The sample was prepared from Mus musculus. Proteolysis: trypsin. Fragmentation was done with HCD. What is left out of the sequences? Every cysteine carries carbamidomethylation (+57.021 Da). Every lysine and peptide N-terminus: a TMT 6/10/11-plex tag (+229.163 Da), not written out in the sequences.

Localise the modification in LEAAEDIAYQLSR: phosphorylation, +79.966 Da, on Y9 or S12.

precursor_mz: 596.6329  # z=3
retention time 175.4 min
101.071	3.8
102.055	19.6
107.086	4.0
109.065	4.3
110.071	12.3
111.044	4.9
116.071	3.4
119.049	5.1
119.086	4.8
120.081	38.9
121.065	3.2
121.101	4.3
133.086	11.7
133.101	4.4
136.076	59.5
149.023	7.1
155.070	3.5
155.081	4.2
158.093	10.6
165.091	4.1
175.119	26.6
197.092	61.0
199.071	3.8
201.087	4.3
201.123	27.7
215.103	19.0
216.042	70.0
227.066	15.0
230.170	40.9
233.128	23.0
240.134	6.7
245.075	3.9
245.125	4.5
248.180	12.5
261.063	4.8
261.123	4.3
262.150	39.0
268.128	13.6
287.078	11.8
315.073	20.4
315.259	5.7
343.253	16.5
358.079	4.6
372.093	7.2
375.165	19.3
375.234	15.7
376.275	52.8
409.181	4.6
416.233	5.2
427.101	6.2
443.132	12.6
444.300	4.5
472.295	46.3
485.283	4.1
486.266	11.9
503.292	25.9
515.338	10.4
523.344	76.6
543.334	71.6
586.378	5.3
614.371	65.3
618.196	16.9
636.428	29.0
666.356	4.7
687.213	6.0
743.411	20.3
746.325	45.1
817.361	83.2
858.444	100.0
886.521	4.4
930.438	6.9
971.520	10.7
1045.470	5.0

Answer: Y9 (LEAAEDIAY[+79.9663]QLSR). The signal assigned to y2 at 262.150, y3 at 375.234 and y4 at 503.292 is compatible with Y9 and not with S12.

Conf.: 0.99
Ion assignments:
- 101.071: immonium Q
- 102.055: immonium E
- 136.076: immonium Y
- 158.093: y1-NH3
- 175.119: y1
- 201.087: int(EA)
- 201.123: int(LS)
- 216.042: immonium Y(ph)
- 227.066: int(ED-H2O)
- 230.170: cleaved tag
- 245.075: int(ED)
- 245.125: y2-NH3
- 262.150: y2
- 287.078: int(AY[+79.9663]-CO)
- 315.073: int(AY[+79.9663])
- 315.259: a1
- 343.253: b1
- 372.093: int(Y[+79.9663]Q)
- 375.234: y3
- 409.181: y6++
- 443.132: int(AY[+79.9663]Q)
- 444.300: a2
- 472.295: b2
- 485.283: y4-H2O
- 486.266: y4-NH3
- 503.292: y4
- 515.338: a3
- 543.334: b3
- 586.378: a4
- 614.371: b4
- 743.411: b5
- 746.325: y5
- 817.361: y6
- 858.444: b6
- 930.438: y7
- 971.520: b7
- 1045.470: y8